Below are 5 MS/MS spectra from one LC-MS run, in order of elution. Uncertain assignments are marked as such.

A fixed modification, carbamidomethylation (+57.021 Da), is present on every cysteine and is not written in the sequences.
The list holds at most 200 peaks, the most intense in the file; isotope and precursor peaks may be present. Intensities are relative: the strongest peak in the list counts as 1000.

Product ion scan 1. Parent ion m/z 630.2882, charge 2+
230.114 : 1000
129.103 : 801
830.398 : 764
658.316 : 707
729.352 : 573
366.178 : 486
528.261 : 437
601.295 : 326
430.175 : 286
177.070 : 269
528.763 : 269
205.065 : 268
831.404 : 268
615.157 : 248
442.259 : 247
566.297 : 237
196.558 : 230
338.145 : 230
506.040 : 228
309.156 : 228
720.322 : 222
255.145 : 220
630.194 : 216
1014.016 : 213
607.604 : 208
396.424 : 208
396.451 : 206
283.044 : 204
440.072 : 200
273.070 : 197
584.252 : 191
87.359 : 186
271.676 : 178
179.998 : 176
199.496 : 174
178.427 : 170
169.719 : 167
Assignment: M[Oxidation]GPGATAGGGEKPN - probable
Protein match: RAB1A, member RAS oncogene family b (LOC115596778, A0A671UK56); Organism: Sparus aurata; Residues the ladder does not order: M1-G2, P3-A5, G9-K12, P13-N14
Labelled peaks:
y2	230.11
y9	830.40
y7	658.32
y8	729.35
b5-CH4SO	366.18
y12²⁺	528.26
y6	601.30
b5	430.18
a2	177.07
y12²⁺ M+1	528.76
b2	205.07
y9 M+1	831.40
b7-H2O	584.25

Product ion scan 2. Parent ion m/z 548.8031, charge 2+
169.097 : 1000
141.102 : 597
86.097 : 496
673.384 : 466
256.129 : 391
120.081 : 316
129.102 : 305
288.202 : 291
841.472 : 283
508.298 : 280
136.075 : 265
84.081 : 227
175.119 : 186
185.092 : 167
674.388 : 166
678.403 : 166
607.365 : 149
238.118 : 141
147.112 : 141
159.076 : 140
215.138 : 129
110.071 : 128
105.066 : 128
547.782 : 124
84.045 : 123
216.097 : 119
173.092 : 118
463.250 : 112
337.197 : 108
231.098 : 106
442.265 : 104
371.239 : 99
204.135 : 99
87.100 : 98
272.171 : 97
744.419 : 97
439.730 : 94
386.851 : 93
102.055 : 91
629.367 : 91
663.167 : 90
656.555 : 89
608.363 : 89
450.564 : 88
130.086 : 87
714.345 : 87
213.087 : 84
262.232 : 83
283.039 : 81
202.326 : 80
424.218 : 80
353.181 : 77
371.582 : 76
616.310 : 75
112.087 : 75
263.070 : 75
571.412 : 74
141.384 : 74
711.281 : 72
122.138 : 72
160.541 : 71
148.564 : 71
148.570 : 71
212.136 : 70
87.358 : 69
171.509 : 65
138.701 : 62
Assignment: PASPAPLSATGK - secure
Protein match: Zgc:158868 (zgc:158868, A0A671Y4L5); Organism: Sparus aurata; Residues the ladder does not order: P1-A2, P6-L7, S8-T10
Labelled peaks:
b2	169.10
a2	141.10
L/I immonium	86.10
y7	673.38
b3	256.13
y1-H2O	129.10
y9	841.47
K-NH3 immonium	84.08
internal SP	185.09
y7 M+1	674.39
b3-H2O	238.12
y1	147.11
internal AS	159.08
internal AT	173.09
y5	463.25
y7²⁺	337.20
y2	204.14
L/I immonium M+1	87.10
y8	744.42
y1-NH3	130.09
b5	424.22
b4	353.18

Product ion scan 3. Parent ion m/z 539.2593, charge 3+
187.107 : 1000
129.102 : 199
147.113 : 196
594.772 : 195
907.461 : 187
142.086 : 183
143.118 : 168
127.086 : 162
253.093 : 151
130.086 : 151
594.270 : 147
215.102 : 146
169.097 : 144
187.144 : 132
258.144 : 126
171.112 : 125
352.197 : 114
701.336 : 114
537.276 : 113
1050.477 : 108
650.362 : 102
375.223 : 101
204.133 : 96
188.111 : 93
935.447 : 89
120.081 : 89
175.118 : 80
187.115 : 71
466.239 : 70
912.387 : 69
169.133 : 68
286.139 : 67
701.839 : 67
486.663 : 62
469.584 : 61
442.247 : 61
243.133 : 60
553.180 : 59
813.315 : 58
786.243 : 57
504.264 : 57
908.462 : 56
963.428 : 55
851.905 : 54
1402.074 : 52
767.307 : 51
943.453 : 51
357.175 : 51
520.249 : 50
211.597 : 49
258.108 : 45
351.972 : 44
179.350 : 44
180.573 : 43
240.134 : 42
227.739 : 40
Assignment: DVTIHDCGTIEVEK - secure
Protein match: Peptidyl-prolyl cis-trans isomerase (PPIB, A0A671WUB1); Organism: Sparus aurata; Residues the ladder does not order: D1-V2, T3-I4, C7-I10, V12-E13
Labelled peaks:
a2	187.11
y1-H2O	129.10
y1	147.11
y10²⁺ M+1	594.77
y1-NH3	130.09
y10²⁺	594.27
b2	215.10
y2-H2O	258.14
internal TIH	352.20
y12²⁺	701.34
y9	1050.48
y3	375.22
a2 M+1	188.11
y8	935.45
y12²⁺ M+1	701.84
y4	504.26

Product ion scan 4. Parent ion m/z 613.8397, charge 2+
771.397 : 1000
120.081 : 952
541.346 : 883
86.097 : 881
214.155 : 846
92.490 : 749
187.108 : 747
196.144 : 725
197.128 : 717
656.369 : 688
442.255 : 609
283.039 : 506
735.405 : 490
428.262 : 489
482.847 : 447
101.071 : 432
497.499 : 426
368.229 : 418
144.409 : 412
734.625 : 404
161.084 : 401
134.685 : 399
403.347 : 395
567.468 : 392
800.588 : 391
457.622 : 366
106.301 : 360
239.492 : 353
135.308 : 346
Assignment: LNLSDIDRIAP - outside chance; else RTPSDGAIRPR via the M+1 peak - outside chance
Another sequence also explains some of the peaks.
Labelled peaks (top candidate):
b7	771.40
L/I immonium	86.10
y2	187.11
b6	656.37

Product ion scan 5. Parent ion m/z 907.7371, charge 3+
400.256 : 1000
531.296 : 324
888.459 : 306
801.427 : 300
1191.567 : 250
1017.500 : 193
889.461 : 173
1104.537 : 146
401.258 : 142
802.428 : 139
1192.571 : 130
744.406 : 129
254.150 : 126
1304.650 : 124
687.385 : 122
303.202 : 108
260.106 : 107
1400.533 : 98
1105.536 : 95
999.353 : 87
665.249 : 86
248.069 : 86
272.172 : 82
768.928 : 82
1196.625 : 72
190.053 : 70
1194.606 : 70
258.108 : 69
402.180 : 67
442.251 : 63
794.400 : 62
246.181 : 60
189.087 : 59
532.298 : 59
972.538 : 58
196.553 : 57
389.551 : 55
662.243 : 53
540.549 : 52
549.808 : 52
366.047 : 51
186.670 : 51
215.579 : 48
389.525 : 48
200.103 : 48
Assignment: SCTEGFEGMM[Oxidation]QAALSSESGGGVMPGVK via the M+1 peak - favoured; else SCTEGFEGM[Oxidation]MQAALSSESGGGVMPGVK via the M+1 peak - outside chance
The fragments leave the site open.
Protein match: Neutral cholesterol ester hydrolase 1 (nceh1a, A0A671WPV2); Organism: Sparus aurata
Labelled peaks (top candidate):
y4	400.26
y5	531.30
y10	888.46
y9	801.43
y13	1191.57
y11	1017.50
y10 M+1	889.46
y12	1104.54
y4 M+1	401.26
y9 M+1	802.43
y13 M+1	1192.57
y8	744.41
internal PGV	254.15
y14	1304.65
y7	687.39
y3	303.20
y12 M+1	1105.54
b9	999.35
b2	248.07
y2	246.18
y5 M+1	532.30
internal QA	200.10

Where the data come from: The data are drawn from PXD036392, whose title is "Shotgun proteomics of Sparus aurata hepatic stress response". The sample was sourced from Sparus aurata. The sample: material: liver; trial: net handling; time: 45 days. Digested with trypsin. The data come from Q Exactive.